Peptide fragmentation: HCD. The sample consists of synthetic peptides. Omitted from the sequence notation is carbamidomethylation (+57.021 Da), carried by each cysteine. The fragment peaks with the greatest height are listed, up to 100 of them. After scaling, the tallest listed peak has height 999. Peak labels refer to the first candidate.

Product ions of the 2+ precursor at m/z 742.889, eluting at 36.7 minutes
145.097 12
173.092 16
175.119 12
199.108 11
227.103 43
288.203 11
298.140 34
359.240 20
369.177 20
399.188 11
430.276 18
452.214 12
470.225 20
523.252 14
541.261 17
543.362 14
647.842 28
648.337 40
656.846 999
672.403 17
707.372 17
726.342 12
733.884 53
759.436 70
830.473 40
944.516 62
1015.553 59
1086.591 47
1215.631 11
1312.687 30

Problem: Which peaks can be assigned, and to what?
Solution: 175.119 (y1 +R) | 288.203 (y2 +L) | 359.240 (y3 +A) | 430.276 (y4 +A) | 543.362 (y5 +L) | 672.403 (y6 +E) | 759.436 (y7 +S) | 830.473 (y8 +A) | 944.516 (y9 +N) | 1015.553 (y10 +A) | 1086.591 (y11 +A) | 1215.631 (y12 +E) | 1312.687 (y13 +P) | 656.846 (y13²⁺) | 707.372 (y14²⁺ +T) | 173.092 (b2 +AT) | 399.188 (b4 +PE) | 470.225 (b5 +A) | 541.261 (b6 +A) | 726.342 (b8 +NA) | 647.842 (y13-H2O²⁺) | 648.337 (y13-NH3²⁺) | 452.214 (b5-H2O) | 523.252 (b6-H2O) | 145.097 (a2) | 733.884 (precursor-H2O²⁺) | 199.108 (int TP) | 227.103 (int PE) | 298.140 (int PEA) | 369.177 (int PEAA)

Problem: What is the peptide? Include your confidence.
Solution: ATPEAANASELAALR, 0.99

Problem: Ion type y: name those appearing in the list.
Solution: y1, y2, y3, y4, y5, y6, y7, y8, y9, y10, y11, y12, y13 and y14.

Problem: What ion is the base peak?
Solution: Ion y13²⁺ is the peak at m/z 656.846: the last 13 residues (PEAANASELAALR), charge 2+.